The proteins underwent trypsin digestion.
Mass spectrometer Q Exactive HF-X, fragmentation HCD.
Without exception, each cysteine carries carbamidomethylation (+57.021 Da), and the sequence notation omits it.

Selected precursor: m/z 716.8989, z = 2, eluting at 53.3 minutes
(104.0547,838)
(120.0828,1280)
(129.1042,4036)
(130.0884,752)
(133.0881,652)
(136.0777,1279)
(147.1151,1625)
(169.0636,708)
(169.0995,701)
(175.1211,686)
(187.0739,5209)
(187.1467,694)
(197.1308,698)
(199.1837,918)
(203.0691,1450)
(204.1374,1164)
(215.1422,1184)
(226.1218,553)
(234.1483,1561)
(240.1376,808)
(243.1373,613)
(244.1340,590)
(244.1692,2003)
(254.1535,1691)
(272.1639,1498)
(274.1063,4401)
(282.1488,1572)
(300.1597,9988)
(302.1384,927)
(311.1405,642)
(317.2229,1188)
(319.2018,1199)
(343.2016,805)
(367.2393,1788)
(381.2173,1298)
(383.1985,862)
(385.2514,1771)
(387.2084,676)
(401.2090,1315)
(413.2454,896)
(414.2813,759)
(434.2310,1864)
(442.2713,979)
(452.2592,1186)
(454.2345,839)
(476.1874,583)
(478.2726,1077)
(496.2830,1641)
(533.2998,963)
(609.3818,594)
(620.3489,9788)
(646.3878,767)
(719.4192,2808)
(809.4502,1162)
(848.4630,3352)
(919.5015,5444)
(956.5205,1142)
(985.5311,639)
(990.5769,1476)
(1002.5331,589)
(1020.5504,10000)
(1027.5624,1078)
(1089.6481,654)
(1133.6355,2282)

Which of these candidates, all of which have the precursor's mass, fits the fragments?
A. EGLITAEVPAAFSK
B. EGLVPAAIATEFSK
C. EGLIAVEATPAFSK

Which one? A, EGLITAEVPAAFSK.

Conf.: near certain
What each peak is:
- 120.0828: imm F
- 129.1042: y1-H2O+
- 130.0884: y1-NH3+
- 147.1151: y1+
- 169.0636: b2-H2O+
- 169.0995: internal-PA
- 187.0739: b2+
- 187.1467: internal-IT-CO
- 197.1308: internal-VP
- 215.1422: internal-IT
- 234.1483: y2+
- 240.1376: internal-PAA
- 272.1639: a3+
- 282.1488: b3-H2O+
- 300.1597: b3+
- 302.1384: internal-TAE
- 381.2173: y3+
- 385.2514: a4+
- 387.2084: internal-PAAF
- 401.2090: internal-TAEV
- 413.2454: b4+
- 452.2592: y4+
- 496.2830: b5-H2O+
- 620.3489: y6+
- 719.4192: y7+
- 848.4630: y8+
- 919.5015: y9+
- 1002.5331: y10-H2O+
- 1020.5504: y10+
- 1133.6355: y11+